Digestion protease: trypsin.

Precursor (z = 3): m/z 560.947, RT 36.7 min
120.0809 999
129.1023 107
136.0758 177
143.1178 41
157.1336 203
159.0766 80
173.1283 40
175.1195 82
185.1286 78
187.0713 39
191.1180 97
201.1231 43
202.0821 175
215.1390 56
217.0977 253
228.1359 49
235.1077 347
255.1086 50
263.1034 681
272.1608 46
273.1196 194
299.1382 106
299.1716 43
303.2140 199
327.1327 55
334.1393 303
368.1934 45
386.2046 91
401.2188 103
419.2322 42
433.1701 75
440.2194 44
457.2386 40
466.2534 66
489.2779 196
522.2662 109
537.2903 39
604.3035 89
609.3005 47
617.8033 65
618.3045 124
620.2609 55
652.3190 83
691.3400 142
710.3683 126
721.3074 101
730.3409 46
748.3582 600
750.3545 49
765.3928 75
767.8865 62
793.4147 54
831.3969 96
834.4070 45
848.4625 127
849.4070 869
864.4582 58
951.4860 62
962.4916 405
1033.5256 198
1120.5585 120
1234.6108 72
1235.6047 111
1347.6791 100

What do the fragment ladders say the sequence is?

Precursor record: m/z 560.947 | charge 3+ | neutral mass 1679.819 Da.

In the y series, reading runs from the C-terminus and begins at water plus a proton (19.018):
y2 303.2140: +284.1962 = a gap (could be K + R, in either order)
y ion 489.2779: +186.0639 = a gap (could be W, or A + D, or E + G, in either order)
y ion 604.3035: +115.0256 = D
y ion 691.3400: +87.0365 = S
y ion 748.3582: +57.0182 = G
y ion 849.4070: +101.0488 = T
y ion 962.4916: +113.0846 = L/I
y ion 1033.5256: +71.0340 = A
y ion 1120.5585: +87.0329 = S
y ion 1234.6108: +114.0523 = N
y ion 1347.6791: +113.0683 = L/I
Whole peptide (MH+) minus the last y ion: 333.15 = a gap (could be F + W, in either order)

Reading the b ions from the N-terminus, with a proton (1.007) as the start:
b2 263.1034: +262.0961 = a gap (could be D + F, or M + M, in either order)
b3 334.1393: +71.0359 = A

Reading, N- to C-terminus: [262.0961 Da]ALNSALTGSD[186.0639 Da][284.1962 Da] (unresolved stretches are given as masses). Any L could be I.

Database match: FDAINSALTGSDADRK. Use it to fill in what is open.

262.0961: FD, 262.095 by calculation
186.0639: AD, 186.064 by calculation
284.1962: RK, 284.196 by calculation
Calculated mass 1679.811 Da; observed 1679.819 Da.

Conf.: 99%
Identified fragments:
120.0809 imm(F)
129.1023 y1-18
157.1336 int. AI-28
159.0766 int. SA
185.1286 int. AI
187.0713 int. DA
202.0821 int. NS
215.1390 int. LT
228.1359 int. IN
235.1077 a2
255.1086 int. NSA-18
263.1034 b2
272.1608 int. SAL
273.1196 int. NSA
299.1716 int. AIN
303.2140 y2
334.1393 b3
386.2046 int. AINS
401.2188 y3-17
489.2779 y4
604.3035 y5
617.8033 y12^2+
691.3400 y6
730.3409 y7-18
748.3582 y7
831.3969 y8-18
849.4070 y8
962.4916 y9
1033.5256 y10
1120.5585 y11
1234.6108 y12
1347.6791 y13